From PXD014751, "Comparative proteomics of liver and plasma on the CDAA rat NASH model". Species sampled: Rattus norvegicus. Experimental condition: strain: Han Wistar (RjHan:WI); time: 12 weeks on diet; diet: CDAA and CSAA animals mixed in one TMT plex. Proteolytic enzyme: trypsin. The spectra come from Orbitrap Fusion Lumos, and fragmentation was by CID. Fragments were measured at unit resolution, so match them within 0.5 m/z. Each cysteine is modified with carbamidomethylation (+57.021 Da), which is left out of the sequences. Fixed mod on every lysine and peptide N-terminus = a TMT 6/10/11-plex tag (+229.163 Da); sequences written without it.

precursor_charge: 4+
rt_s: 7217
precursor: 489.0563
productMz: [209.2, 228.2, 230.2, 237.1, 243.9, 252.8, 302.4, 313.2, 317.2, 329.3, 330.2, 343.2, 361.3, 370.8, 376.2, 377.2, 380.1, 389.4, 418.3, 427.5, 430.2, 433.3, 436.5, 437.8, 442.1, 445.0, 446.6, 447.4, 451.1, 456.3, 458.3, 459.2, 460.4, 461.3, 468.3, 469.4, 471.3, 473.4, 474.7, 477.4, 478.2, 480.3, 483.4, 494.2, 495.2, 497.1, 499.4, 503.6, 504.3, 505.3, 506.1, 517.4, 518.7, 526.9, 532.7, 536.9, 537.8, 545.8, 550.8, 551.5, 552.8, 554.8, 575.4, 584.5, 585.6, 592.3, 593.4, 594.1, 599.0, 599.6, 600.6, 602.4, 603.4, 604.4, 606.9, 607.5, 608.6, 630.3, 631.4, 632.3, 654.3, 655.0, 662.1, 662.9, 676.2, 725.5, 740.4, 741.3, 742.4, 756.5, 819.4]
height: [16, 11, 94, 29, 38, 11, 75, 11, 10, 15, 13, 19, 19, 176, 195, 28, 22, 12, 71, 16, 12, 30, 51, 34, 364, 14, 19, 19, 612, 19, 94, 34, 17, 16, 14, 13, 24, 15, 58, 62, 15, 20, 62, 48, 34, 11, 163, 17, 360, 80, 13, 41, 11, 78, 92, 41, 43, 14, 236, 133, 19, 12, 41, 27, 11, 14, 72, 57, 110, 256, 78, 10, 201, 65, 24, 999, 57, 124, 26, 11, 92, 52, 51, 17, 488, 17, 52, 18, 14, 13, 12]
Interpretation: LDGDKLIHVQK
Match confidence: near certain, 99%
Other candidates: nothing close
Molecular formula: C80[13C]12H156N19[15N]3O23 | Theoretical neutral mass: 1952.2027 Da | Intensity explained: 63% | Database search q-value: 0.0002 | Protein: Fatty acid-binding protein, brain (Fabp7, P55051) | Protein positions: 87-97 | Organism: Rattus norvegicus | Observed mass: 1952.196 Da | Order not fixed by the main ion series: L1-D2, G3-D4
Fragment annotation:
m/z 370.8: y4^2
m/z 376.2: y1
m/z 377.2: y1 iso1
m/z 442.1: y7^3
m/z 451.1: b8^3
m/z 458.3: b2
m/z 459.2: b2 iso1
m/z 494.2: b5^2
m/z 499.4: y9^3
m/z 504.3: y2
m/z 505.3: y2 iso1
m/z 550.8: b6^2
m/z 603.4: y3
m/z 604.4: y3 iso1
m/z 607.5: b7^2
m/z 630.3: b4
m/z 631.4: b4 iso1
m/z 676.2: b8^2
m/z 740.4: y4
m/z 741.3: y4 iso1